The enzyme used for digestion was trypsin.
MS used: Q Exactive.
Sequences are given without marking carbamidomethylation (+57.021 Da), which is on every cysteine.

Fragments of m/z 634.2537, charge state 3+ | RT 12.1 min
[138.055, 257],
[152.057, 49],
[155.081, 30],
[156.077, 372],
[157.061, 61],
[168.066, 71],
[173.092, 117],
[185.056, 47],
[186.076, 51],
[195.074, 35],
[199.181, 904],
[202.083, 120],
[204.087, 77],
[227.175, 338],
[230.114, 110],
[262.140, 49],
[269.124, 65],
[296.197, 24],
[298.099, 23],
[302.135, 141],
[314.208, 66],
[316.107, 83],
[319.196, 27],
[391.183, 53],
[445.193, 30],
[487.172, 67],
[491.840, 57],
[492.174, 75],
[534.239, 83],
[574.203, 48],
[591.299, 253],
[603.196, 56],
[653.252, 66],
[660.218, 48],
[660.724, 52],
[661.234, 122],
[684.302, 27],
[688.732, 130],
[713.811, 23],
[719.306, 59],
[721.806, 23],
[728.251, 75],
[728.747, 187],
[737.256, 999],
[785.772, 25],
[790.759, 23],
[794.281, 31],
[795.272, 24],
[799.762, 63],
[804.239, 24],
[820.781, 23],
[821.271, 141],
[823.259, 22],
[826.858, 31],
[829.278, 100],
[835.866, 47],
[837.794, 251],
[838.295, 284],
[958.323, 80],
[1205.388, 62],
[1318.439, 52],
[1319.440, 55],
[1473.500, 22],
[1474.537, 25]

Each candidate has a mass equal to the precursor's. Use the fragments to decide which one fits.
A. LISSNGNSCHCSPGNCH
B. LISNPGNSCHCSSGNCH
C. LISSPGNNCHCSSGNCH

LISNPGNSCHCSSGNCH, listed as B. b and y ions with a match: 7 for A, 18 for B and 11 for C.

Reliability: very strong, 99%
Assigned peaks: PG internal 155.081; y1 156.077; a2 199.181; SN internal 202.083; b2 227.175; NPG internal 269.124; b3-H2O 296.197; y2-H2O 298.099; b3 314.208; y2 316.107; y4 487.172; y5 574.203; y10++ 603.196; PGNSCH internal 653.252; y11++ 660.218; y11++ 13C 660.724; y6 661.234; y12++ 688.732; y13-H2O++ 728.251; y13-NH3++ 728.747; y13++ 737.256; y14-NH3++ 785.772; y14++ 794.281; y7-NH3 804.239; y7 821.271; y15-NH3++ 829.278; y15++ 837.794; y15++ 13C 838.295; y8 958.323; y10 1205.388; y11 1319.440; y13 1473.500